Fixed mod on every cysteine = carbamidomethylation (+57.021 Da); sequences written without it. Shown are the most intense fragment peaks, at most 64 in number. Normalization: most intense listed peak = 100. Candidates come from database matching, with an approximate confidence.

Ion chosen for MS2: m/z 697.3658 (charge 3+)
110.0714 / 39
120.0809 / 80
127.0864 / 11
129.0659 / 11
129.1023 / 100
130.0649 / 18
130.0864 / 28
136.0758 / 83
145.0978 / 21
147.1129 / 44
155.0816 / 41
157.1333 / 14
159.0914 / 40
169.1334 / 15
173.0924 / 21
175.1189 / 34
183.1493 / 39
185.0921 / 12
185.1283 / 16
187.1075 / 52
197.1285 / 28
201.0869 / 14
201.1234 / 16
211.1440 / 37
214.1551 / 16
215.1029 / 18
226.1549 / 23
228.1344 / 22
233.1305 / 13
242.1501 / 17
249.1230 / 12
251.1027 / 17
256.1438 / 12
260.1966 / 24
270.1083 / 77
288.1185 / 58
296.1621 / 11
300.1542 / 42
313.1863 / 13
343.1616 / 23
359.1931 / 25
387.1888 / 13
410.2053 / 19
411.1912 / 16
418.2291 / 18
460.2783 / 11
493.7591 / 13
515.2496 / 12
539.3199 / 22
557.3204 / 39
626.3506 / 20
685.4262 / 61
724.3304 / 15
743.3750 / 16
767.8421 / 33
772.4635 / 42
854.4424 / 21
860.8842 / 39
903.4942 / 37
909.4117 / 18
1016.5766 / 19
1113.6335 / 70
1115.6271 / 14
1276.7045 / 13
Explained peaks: 129.1023 is y1-H2O, 130.0864 is y1-NH3, 136.0758 is Imm-Y, 145.0978 is a2, 147.1129 is y1, 155.0816 is b2-H2O, 173.0924 is b2, 260.1966 is y2, 270.1083 is b3-H2O, 288.1185 is b3, 300.1542 is int LAD, 313.1863 is int QLA, 343.1616 is int DVQ, 359.1931 is a4, 387.1888 is b4, 460.2783 is y4, 515.2496 is b5, 539.3199 is int PKAEL, 557.3204 is y10²⁺, 685.4262 is y6, 772.4635 is y7, 903.4942 is y8, 1016.5766 is y9, 1113.6335 is y10, 1276.7045 is y11
Match: ATDVQLADYPLMSPKAELK
Assignment confidence: 99%
Modified residues: none; Calculated mass: 2089.0765 Da; Bond coverage: 13 of 18; Residues whose order the peaks leave open: A1-T2, L6-D8, P14-K15, A16-E17

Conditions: Sample details: run type: standard. The technique used to fragment the peptides was HCD. These are synthetic peptides, not a digest.